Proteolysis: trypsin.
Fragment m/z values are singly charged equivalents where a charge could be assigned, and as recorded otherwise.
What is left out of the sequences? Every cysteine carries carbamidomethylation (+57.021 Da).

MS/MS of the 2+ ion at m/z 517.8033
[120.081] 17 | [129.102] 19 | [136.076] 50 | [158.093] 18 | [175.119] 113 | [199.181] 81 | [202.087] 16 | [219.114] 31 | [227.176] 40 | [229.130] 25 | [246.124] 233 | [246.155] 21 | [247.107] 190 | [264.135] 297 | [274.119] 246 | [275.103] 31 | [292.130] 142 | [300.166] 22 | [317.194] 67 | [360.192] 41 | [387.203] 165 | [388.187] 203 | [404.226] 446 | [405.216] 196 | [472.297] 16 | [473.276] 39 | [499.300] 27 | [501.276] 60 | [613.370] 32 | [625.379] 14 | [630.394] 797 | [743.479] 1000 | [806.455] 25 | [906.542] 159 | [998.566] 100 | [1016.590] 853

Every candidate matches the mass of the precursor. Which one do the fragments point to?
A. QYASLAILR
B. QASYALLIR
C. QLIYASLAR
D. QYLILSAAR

D, QYLILSAAR. Matched b and y ions by option: 4 for A, 2 for B, 3 for C and 9 for D.

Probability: 99%
Matched peaks: [(136.076, "immonium Y"), (158.093, "y1-NH3"), (175.119, "y1"), (199.181, "internal-LI-CO"), (227.176, "internal-LI"), (229.130, "y2-NH3"), (246.155, "y2"), (264.135, "a2"), (274.119, "b2-H2O"), (275.103, "b2-NH3"), (292.130, "b2"), (300.166, "y3-NH3"), (317.194, "y3"), (387.203, "b3-H2O"), (388.187, "b3-NH3"), (404.226, "y4"), (405.216, "b3"), (499.300, "y5-H2O"), (501.276, "b4-NH3"), (613.370, "b5-H2O"), (630.394, "y6"), (743.479, "y7"), (906.542, "y8")]